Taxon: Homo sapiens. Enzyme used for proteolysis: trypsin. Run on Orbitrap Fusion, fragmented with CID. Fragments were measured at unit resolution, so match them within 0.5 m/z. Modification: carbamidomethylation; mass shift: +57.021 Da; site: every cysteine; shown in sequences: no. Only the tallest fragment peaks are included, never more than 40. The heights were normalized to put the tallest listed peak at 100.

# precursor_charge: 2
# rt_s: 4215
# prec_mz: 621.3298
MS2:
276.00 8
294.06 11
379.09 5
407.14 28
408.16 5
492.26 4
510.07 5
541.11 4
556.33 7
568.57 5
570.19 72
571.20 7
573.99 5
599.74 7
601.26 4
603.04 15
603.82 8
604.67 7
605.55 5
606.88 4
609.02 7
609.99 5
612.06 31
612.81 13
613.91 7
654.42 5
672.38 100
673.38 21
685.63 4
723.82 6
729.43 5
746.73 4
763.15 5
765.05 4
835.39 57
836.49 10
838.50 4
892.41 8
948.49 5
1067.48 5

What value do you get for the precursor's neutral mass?
The value is 1240.645 Da, the product of (m/z − 1.00728) and 2.

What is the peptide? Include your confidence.
(+43.01)-SYLYPSTLVR
Chance of being right: 0.90

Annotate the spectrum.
{"y6": 672.38, "y7": 835.39, "y8": 948.49, "y9++": 556.33, "b2": 294.06, "b3": 407.14, "b4": 570.19, "b9": 1067.48, "y6-H2O": 654.42, "b2-H2O": 276.00, "a3": 379.09, "parent-H2O++": 612.06, "b3 iso1": 408.16, "b4 iso1": 571.20, "y6 iso1": 673.38, "y7 iso1": 836.49}

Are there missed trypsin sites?
The peptide contains none.

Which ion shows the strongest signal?
The peak at m/z 672.38 comes from y6, that is, the last 6 residues (PSTLVR), charge 1+.

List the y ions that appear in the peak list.
y6, y7, y8 and y9.